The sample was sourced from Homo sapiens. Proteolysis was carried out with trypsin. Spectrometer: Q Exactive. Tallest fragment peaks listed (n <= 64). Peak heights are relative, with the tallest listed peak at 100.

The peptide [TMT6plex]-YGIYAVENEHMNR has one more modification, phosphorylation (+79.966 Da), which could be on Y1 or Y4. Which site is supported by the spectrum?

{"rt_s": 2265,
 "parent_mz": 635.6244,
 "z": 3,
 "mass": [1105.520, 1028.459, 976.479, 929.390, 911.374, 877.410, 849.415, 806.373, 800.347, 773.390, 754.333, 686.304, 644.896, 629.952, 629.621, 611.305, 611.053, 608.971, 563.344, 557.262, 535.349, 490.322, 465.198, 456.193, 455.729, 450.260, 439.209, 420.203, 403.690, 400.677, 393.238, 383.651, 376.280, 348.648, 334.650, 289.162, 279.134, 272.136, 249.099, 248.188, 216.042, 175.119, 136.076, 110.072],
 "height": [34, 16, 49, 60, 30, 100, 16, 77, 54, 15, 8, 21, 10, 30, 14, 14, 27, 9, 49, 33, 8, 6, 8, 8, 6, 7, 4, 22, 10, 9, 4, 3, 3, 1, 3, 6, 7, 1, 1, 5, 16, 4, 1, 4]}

The modified site is Y4, giving [TMT6plex]-YGIY[Phospho]AVENEHMNR. What is seen for b1 at 393.238, b2 at 450.260 and b3 at 563.344 fits Y4 and does not fit Y1.

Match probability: 99%
Annotation:
175.119: y1
289.162: y2
420.203: y3
557.262: y4
279.134: y4++
686.304: y5
800.347: y6
400.677: y6++
929.390: y7
465.198: y7++
1028.459: y8
393.238: b1
450.260: b2
563.344: b3
806.373: b4
877.410: b5
976.479: b6
1105.520: b7
272.136: y2-NH3
334.650: y5-H2O++
911.374: y7-H2O
456.193: y7-H2O++
535.349: a3
849.415: a5
629.621: precursor-H2O+++
629.952: precursor-NH3+++
110.072: immonium H
136.076: immonium Y
216.042: immonium Y(ph)